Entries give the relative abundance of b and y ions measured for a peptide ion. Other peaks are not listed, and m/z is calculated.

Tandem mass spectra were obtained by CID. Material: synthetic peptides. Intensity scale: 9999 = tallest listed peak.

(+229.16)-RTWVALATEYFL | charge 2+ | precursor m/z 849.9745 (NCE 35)
279.170  200 = y2
386.271  300 = b1
442.234  200 = y3
478.798  700 = b6 2+
487.319  200 = b2
514.316  1100 = b7 2+
564.840  1100 = b8 2+
571.276  200 = y4
629.361  9999 = b9 2+
672.324  300 = y5
673.398  400 = b3
710.893  8500 = b10 2+
743.361  300 = y6
772.467  1200 = b4
784.427  8100 = b11 2+
843.504  100 = b5
927.482  300 = y8
956.588  1600 = b6
1026.551  200 = y9
1027.625  1300 = b7
1128.673  700 = b8
1257.715  1800 = b9
1420.779  1100 = b10

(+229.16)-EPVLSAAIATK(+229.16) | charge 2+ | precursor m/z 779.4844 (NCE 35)
359.213  4299 = b1
376.276  1200 = y1
456.266  500 = b2
477.323  2199 = y2
548.361  3601 = y3
555.334  1600 = b3
600.382  200 = y10 2+
661.445  2099 = y4
668.418  2300 = b4
732.482  2099 = y5
755.450  1200 = b5
803.519  1800 = y6
826.487  1300 = b6
890.551  3899 = y7
897.524  2500 = b7
1003.635  2099 = y8
1010.608  2300 = b8
1081.646  1600 = b9
1102.703  200 = y9
1182.693  700 = b10
1199.756  9999 = y10

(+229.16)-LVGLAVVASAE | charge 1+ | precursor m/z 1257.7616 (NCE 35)
442.323  900 = b2
499.344  1600 = b3
612.428  3300 = b4
683.465  7299 = b5
782.534  9501 = b6
881.602  9999 = b7
952.639  8700 = b8
1039.671  3899 = b9
1110.708  500 = b10

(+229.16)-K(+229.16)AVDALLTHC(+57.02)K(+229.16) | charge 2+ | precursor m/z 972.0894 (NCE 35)
376.276  1300 = y1
500.794  100 = y6 2+
536.306  2600 = y2
587.428  1700 = b1
635.910  300 = b8 2+
643.360  300 = y9 2+
658.465  1300 = b2
673.365  2400 = y3
678.879  200 = y10 2+
704.440  200 = b9 2+
757.534  1600 = b3
774.413  2900 = y4
784.455  400 = b10 2+
872.561  9999 = b4
887.497  1600 = y5
943.598  1600 = b5
1000.581  1100 = y6
1056.682  2199 = b6
1071.618  7997 = y7
1169.766  2400 = b7
1186.645  2099 = y8
1270.813  800 = b8
1285.714  500 = y9
1356.751  2300 = y10
1407.872  600 = b9
1567.903  100 = b10

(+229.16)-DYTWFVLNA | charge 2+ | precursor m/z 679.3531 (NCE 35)
204.098  794 = y2
317.182  1746 = y3
345.197  318 = b1
416.250  1905 = y4
508.260  635 = b2
563.319  1746 = y5
609.308  1429 = b3
749.398  318 = y6
795.387  2699 = b4
942.456  5875 = b5
1013.509  159 = y8
1041.524  9999 = b6
1154.608  6348 = b7

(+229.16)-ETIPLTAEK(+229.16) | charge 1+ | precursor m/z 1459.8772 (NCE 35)
460.260  600 = b2
505.318  500 = y2
573.345  1899 = b3
576.355  500 = y3
670.397  300 = b4
677.403  900 = y4
783.481  1000 = b5
790.487  100 = y5
884.529  900 = b6
887.540  9999 = y6
955.566  700 = b7
1000.624  900 = y7
1084.609  2300 = b8
1101.672  1999 = y8

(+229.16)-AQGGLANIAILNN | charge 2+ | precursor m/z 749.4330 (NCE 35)
247.104  784 = y2
360.188  2549 = y3
429.266  392 = b2
473.272  1177 = y4
544.309  1372 = y5
656.393  981 = b5
657.393  588 = y6
727.430  1764 = b6
771.436  392 = y7
841.473  1372 = b7
842.473  784 = y8
954.557  4707 = b8
955.557  1764 = y9
1025.594  5098 = b9
1069.600  196 = y11
1138.678  9999 = b10
1251.762  3332 = b11

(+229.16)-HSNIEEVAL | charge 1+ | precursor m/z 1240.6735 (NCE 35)
367.229  200 = b1
454.261  200 = b2
568.304  1000 = b3
681.388  1500 = b4
810.431  2600 = b5
939.473  6699 = b6
1038.542  9999 = b7
1109.579  7597 = b8

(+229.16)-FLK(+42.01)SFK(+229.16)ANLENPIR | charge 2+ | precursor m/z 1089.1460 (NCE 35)
377.239  3300 = b1
385.256  1700 = y3
463.756  600 = y8 2+
490.323  3200 = b2
499.299  6298 = y4
628.341  1200 = y5
642.385  600 = y9 2+
660.428  5297 = b3
661.915  2500 = b7 2+
715.919  1100 = y10 2+
718.937  1700 = b8 2+
741.425  1400 = y6
747.460  5000 = b4
759.435  2400 = y11 2+
775.479  1700 = b9 2+
840.000  2400 = b10 2+
844.488  3701 = y12 2+
855.468  3200 = y7
894.529  1700 = b5
897.022  9999 = b11 2+
901.030  5497 = y13 2+
926.505  5600 = y8
945.548  2700 = b12 2+
1002.090  2600 = b13 2+
1251.786  3899 = b6
1283.763  3501 = y9
1322.824  2500 = b7
1430.832  3501 = y10
1436.867  2199 = b8
1517.864  6298 = y11
1549.951  1200 = b9
1678.993  4499 = b10
1687.969  2700 = y12
1793.036  2300 = b11
1801.053  1899 = y13
1890.089  200 = b12

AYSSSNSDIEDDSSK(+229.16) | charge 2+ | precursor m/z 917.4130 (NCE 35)
376.276  5556 = y1
463.308  9442 = y2
496.204  695 = b5
511.764  139 = y7 2+
550.340  8612 = y3
569.277  139 = y8 2+
610.247  833 = b6
665.367  6113 = y4
669.815  695 = y10 2+
697.279  3056 = b7
713.331  2639 = y11 2+
756.847  3889 = y12 2+
780.394  9442 = y5
800.363  9999 = y13 2+
812.306  4721 = b8
881.894  5834 = y14 2+
925.390  139 = b9
1022.520  6664 = y7
1054.432  1528 = b10
1137.547  8749 = y8
1169.459  1944 = b11
1224.579  5971 = y9
1284.486  1944 = b12
1338.622  4167 = y10
1371.518  695 = b13
1425.654  1528 = y11
1458.550  1250 = b14
1512.686  695 = y12
1599.718  555 = y13

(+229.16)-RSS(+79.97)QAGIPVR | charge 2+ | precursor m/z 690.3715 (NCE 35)
271.176  200 = y5 2+
274.187  300 = y2
370.724  600 = y7 2+
371.240  9799 = y3
386.271  3701 = b1
420.202  500 = b5 2+
448.713  800 = b6 2+
454.223  100 = y8 2+
473.303  1100 = b2
484.324  2600 = y4
505.255  1500 = b7 2+
541.346  3000 = y5
553.781  1100 = b8 2+
603.316  2400 = b9 2+
612.383  4599 = y6
740.441  4799 = y7
768.360  1200 = b4
839.397  2099 = b5
896.419  7402 = b6
907.440  1200 = y8
994.472  1999 = y9
1009.503  9999 = b7
1106.556  400 = b8
1205.624  2400 = b9

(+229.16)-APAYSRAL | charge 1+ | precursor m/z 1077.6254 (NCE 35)
301.207  400 = b1
359.240  200 = y3
398.260  200 = b2
446.272  400 = y4
469.297  1400 = b3
609.336  700 = y5
632.361  3300 = b4
680.373  200 = y6
719.393  1899 = b5
777.425  3899 = y7
875.494  9999 = b6
946.531  3501 = b7

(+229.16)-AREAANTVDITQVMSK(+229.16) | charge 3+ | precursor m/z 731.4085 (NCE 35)
301.207  256 = b1
329.198  513 = b4 2+
376.276  2563 = y1
461.765  513 = y6 2+
463.308  3076 = y2
472.262  513 = b7 2+
521.796  1025 = b8 2+
575.821  513 = y8 2+
579.309  9999 = b9 2+
586.351  513 = b3
594.348  6923 = y3
625.355  256 = y9 2+
635.851  2051 = b10 2+
657.388  769 = b4
675.879  769 = y10 2+
686.375  4357 = b11 2+
693.417  4614 = y4
750.404  6664 = b12 2+
799.939  9228 = b13 2+
803.937  769 = y13 2+
821.475  1794 = y5
842.468  256 = b6
865.459  3589 = b14 2+
868.458  256 = y14 2+
908.975  2307 = b15 2+
922.523  1794 = y6
943.516  513 = b7
1035.607  1538 = y7
1042.584  769 = b8
1150.634  513 = y8
1157.611  769 = b9
1270.695  513 = b10
1371.743  256 = b11